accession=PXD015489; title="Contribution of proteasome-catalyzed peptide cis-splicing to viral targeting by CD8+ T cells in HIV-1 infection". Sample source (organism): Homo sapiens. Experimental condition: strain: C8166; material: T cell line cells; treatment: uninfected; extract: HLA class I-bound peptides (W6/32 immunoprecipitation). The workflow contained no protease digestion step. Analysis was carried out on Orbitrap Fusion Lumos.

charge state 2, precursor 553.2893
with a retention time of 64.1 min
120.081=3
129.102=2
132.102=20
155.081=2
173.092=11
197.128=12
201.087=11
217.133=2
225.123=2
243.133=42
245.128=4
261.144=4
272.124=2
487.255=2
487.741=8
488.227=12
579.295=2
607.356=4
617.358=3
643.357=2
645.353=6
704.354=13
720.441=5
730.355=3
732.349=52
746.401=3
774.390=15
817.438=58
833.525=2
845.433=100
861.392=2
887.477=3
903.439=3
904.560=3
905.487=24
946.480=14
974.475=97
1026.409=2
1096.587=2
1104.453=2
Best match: AEMRPFIEI, 99%
Elemental formula: C50H80N12O14S | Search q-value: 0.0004 | Protein match: Methionine synthase (MTR, Q99707) | Protein's organism: Homo sapiens | Precursor neutral mass: 1104.564 Da | Residues whose order the peaks leave open: A1-E2, M3-R4, P5-F6
Peak assignments: y1+ +I 132.10 | y2+ +E 261.14 | y7+ 905.49 | b2+ +AE 201.09 | b4+ +MR 488.23 | b6+ +PF 732.35 | b7+ +I 845.43 | b8+ +E 974.48 | b8++ 487.74 | y2-H2O+ 243.13 | y7-H2O+ 887.48 | a2+ 173.09 | a6+ 704.35 | a7+ 817.44 | a8+ 946.48 | internal-PF-CO 217.13 | internal-PF 245.13 | internal-PFIE 487.26 | F immonium 120.08